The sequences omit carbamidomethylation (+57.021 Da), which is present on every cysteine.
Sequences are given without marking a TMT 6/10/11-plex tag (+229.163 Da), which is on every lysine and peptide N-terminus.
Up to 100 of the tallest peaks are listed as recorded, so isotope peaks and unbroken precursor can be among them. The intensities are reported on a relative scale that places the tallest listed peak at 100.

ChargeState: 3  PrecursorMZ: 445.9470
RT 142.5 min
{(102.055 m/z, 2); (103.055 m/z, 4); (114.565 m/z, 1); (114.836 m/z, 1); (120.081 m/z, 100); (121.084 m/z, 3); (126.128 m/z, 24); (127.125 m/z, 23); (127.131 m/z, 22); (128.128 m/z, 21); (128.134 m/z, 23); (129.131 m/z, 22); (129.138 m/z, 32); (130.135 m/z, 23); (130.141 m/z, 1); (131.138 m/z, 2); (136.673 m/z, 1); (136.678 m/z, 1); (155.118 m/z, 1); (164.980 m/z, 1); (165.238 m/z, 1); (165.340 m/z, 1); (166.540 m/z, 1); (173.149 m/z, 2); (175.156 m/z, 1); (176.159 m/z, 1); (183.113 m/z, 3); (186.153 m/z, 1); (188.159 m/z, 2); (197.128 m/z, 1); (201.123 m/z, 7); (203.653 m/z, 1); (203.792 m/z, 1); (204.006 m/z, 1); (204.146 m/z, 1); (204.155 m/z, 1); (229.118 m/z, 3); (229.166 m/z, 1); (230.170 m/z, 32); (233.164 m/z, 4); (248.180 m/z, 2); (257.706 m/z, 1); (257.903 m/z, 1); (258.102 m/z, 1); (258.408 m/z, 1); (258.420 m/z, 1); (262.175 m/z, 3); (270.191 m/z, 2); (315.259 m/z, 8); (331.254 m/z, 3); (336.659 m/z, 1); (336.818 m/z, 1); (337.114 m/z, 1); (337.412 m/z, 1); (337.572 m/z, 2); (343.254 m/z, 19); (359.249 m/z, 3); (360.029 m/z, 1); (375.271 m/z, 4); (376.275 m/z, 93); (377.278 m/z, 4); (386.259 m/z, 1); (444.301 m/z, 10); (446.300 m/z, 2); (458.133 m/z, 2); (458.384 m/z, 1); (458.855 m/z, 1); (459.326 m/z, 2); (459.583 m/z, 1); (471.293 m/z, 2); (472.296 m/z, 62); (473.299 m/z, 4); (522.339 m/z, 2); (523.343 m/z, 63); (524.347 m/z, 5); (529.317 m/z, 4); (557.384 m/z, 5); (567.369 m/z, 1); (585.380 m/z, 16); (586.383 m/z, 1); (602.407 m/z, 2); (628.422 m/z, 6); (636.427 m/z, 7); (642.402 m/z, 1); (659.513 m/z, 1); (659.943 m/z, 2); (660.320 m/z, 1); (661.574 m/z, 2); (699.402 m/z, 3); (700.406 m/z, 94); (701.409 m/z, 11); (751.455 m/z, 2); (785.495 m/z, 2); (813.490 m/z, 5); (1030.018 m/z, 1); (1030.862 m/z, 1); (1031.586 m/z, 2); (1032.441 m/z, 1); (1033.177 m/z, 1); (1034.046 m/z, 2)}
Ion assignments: y1 at 376.28; y2 at 523.34; y2(2+) at 262.18; y3 at 636.43; y4 at 751.46; b1 at 343.25; b2 at 472.30; b3 at 585.38; b4 at 700.41; b5 at 813.49; y1-17 at 359.25; b3-18 at 567.37; a1 at 315.26; a2 at 444.30; a3 at 557.38; a5 at 785.50; internal ID-28 at 201.12; internal ID at 229.12; E immonium at 102.06; F immonium at 120.08; intact tag at 230.17; reporter at 126.13; reporter at 127.13; reporter at 127.13; reporter at 128.13; reporter at 128.13; reporter at 129.13; reporter at 129.14; reporter at 130.14; reporter at 130.14; reporter at 131.14; F immonium iso1 at 121.08; y1 iso1 at 377.28; b2 iso1 at 473.30; y2 iso1 at 524.35; b3 iso1 at 586.38; b4 iso1 at 701.41
Candidate peptides:
1) LEIDLFK	0.99
Mods: only the fixed ones
Monoisotopic mass: 1334.8215 Da
Error: -1.8 ppm
Share of listed intensity explained: 88%
Cleavages seen: 6 of 6
Observed mass: 1334.819 Da
Order taken from the database: none

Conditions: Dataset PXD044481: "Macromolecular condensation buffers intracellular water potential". This sample is of Mus musculus origin. Sample conditions: material: primary lung fibroblasts; tmt channels: control, hypoosmotic, hyperosmotic, low temperature, high temperature (duplicates) mixed in one run. Enzymatic digestion was performed using trypsin. Tandem mass spectra were obtained on Q Exactive by means of HCD fragmentation.